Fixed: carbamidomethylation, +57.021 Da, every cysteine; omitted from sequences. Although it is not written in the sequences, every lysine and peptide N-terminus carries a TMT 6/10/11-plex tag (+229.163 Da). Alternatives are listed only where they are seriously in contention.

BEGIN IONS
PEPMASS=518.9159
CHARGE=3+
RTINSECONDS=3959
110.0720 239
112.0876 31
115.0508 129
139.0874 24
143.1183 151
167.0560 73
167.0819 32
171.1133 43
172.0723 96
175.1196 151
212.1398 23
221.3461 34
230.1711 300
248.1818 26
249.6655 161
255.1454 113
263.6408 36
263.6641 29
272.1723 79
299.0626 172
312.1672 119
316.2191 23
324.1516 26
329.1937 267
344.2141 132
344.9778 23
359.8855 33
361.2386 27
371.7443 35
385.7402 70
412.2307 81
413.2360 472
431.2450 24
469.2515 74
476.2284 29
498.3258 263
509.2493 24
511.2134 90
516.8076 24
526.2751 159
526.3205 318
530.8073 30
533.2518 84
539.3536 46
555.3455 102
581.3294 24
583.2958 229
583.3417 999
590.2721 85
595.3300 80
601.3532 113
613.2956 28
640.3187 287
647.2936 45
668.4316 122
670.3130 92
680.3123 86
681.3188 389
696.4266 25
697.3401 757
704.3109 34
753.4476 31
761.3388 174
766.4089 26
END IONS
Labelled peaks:
b5-H3PO4+: 583.3417
y9-CH4SO+: 697.3401
b3-H3PO4+: 413.2360
b5+: 681.3188
b4-H3PO4+: 526.3205
tag ion: 230.1711
y8-CH4SO+: 640.3187
y3+: 329.1937
y7-CH4SO+: 583.2958
y9+: 761.3388
y6-CH4SO+: 526.2751
y1+: 175.1196
internal LG-CO: 143.1183
b2+: 344.2141
internal GG: 115.0508
y3-NH3+: 312.1672
y2-NH3+: 255.1454
internal GGG: 172.0723
b3+: 511.2134
y6+: 590.2721
y5+: 533.2518
y4-CH4SO+: 412.2307
y2+: 272.1723
y5-CH4SO+: 469.2515
y7+: 647.2936
internal LG: 171.1133
y8+: 704.3109
b7-H3PO4+: 753.4476
immonium R-NH3: 112.0876
y4+: 476.2284
y7++: 324.1516
b6-H3PO4+: 696.4266
a2+: 316.2191
Rank 1: GGS[Phospho]LGLGGGGGM[Oxidation]GPR
Estimated probability: 0.99
Modified residues: phosphorylation on S3 and oxidation on M12 | Theoretical neutral mass: 1553.7224 Da | Explained intensity: 74% | Backbone bonds with an ion: 12 of 14 | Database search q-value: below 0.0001 | Source protein: Ephrin-B3 (Efnb3, O35393) | Location: 272-286 | Protein's organism: Mus musculus | Measured neutral mass: 1553.726 Da

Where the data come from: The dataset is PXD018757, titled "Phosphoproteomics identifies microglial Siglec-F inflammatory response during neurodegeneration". The sample derives from Mus musculus. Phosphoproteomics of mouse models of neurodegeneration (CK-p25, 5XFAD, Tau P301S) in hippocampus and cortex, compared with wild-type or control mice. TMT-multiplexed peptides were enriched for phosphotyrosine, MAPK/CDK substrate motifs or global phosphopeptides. Sample conditions: method: TMT labelled, phosphopeptide enrichment, LC-MS/MS. Enzyme: trypsin. Fragment ions were generated by HCD.